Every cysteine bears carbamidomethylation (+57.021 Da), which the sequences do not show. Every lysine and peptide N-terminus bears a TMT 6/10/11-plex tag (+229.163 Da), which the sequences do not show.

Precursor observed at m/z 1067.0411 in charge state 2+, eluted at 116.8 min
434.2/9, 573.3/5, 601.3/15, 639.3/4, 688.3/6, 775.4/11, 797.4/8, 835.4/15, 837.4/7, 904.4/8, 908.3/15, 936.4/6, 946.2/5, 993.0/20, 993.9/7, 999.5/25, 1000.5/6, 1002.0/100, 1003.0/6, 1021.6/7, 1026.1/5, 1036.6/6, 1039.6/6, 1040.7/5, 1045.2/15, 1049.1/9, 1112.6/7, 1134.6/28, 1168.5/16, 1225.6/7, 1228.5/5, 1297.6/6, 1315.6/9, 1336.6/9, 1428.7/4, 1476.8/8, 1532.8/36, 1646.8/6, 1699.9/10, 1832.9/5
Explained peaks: 434.2 (y4), 837.4 (y9), 908.3 (y10), 1021.6 (y11), 1134.6 (y12), 1336.6 (y14), 1532.8 (y16), 1646.8 (y17), 1832.9 (y18), 601.3 (b3), 797.4 (b5), 999.5 (b7), 1112.6 (b8), 1225.6 (b9), 1699.9 (b15), 573.3 (a3), 1000.5 (b7 isotope)
Proposed peptides:
1. AWNPVSDLLASGSGDSTAR, probability 99%
Chemical formula: C88[13C]4H146N25[15N]O32; Precursor mass error: -1.1 ppm; Cleavages seen: 9 of 18; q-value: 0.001; Neutral mass: 2132.068 Da; Specificity: one end was not made by the enzyme; Order taken from the database: P4-V5, S6-D7, S11-D15, S16-R19

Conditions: Material from Homo sapiens was analysed. Sample conditions: fraction: 18. Proteins were proteolysed with trypsin. Measured on Orbitrap Fusion Lumos (CID). Fragment m/z values are accurate only to about 0.5.